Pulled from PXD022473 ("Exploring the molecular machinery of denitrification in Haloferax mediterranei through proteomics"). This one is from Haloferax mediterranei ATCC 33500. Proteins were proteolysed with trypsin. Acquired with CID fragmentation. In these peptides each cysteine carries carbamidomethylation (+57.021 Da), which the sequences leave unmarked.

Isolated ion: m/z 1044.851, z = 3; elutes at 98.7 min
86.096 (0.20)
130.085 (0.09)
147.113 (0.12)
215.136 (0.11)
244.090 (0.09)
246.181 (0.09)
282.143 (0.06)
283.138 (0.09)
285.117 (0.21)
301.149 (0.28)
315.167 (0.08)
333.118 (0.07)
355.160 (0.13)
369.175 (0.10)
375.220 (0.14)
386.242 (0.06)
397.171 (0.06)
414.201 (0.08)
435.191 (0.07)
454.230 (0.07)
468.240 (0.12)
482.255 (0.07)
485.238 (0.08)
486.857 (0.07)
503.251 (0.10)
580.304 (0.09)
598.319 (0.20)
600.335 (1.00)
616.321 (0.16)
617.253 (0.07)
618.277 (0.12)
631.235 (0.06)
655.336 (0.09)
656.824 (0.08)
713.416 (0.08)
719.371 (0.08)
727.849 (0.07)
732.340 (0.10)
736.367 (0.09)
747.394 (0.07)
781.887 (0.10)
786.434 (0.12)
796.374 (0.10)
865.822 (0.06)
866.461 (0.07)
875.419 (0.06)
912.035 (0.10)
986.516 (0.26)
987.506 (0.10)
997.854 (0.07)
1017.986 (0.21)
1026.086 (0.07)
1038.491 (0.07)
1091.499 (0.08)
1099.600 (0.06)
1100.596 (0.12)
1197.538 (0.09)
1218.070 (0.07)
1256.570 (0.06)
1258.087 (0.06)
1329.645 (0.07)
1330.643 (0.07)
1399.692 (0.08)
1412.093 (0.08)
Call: GGSVTTLGLEEDGIAAVYGNELGSEIPQEVK
Estimated probability: 90%
PTMs: none
Formula: C135H218N34O51
Theoretical neutral mass: 3131.5510 Da
Explained intensity: 55%
Bonds covered: 15 of 30
Protein match: ABC transporter (HFX_1477, I3R4M5)
Taxon: Haloferax mediterranei
Residues whose order the peaks leave open: G1-V4, G8-L9, E10-D12, G13-I14, A15-V17, G19-E21, G23-E25, P27-Q28
Peak annotations:
86.096 (0.20) "imm. L/I"
130.085 (0.09) "y1-NH3"
147.113 (0.12) "y1"
215.136 (0.11) "internal-TL"
244.090 (0.09) "n/a"
246.181 (0.09) "y2"
282.143 (0.06) "n/a"
283.138 (0.09) "b4-H2O"
285.117 (0.21) "n/a"
301.149 (0.28) "b4"
315.167 (0.08) "n/a"
333.118 (0.07) "n/a"
355.160 (0.13) "internal-PQE"
369.175 (0.10) "n/a"
375.220 (0.14) "y3"
386.242 (0.06) "n/a"
397.171 (0.06) "n/a"
414.201 (0.08) "internal-GNEL"
435.191 (0.07) "n/a"
454.230 (0.07) "internal-PQEV"
468.240 (0.12) "n/a"
482.255 (0.07) "n/a"
485.238 (0.08) "b6-H2O"
486.857 (0.07) "n/a"
503.251 (0.10) "b6"
580.304 (0.09) "n/a"
598.319 (0.20) "b7-H2O"
600.335 (1.00) "y5"
616.321 (0.16) "b7"
617.253 (0.07) "n/a"
618.277 (0.12) "n/a"
631.235 (0.06) "n/a"
655.336 (0.09) "b8-H2O"
656.824 (0.08) "n/a"
713.416 (0.08) "y6"
719.371 (0.08) "n/a"
727.849 (0.07) "n/a"
732.340 (0.10) "n/a"
736.367 (0.09) "n/a"
747.394 (0.07) "n/a"
781.887 (0.10) "y14++"
786.434 (0.12) "b9"
796.374 (0.10) "n/a"
865.822 (0.06) "n/a"
866.461 (0.07) "n/a"
875.419 (0.06) "n/a"
912.035 (0.10) "n/a"
986.516 (0.26) "y9"
987.506 (0.10) "y19++"
997.854 (0.07) "n/a"
1017.986 (0.21) "n/a"
1026.086 (0.07) "n/a"
1038.491 (0.07) "n/a"
1091.499 (0.08) "n/a"
1099.600 (0.06) "y10"
1100.596 (0.12) "n/a"
1197.538 (0.09) "n/a"
1218.070 (0.07) "n/a"
1256.570 (0.06) "n/a"
1258.087 (0.06) "n/a"
1329.645 (0.07) "b14"
1330.643 (0.07) "b14 13C"
1399.692 (0.08) "y13"
1412.093 (0.08) "n/a"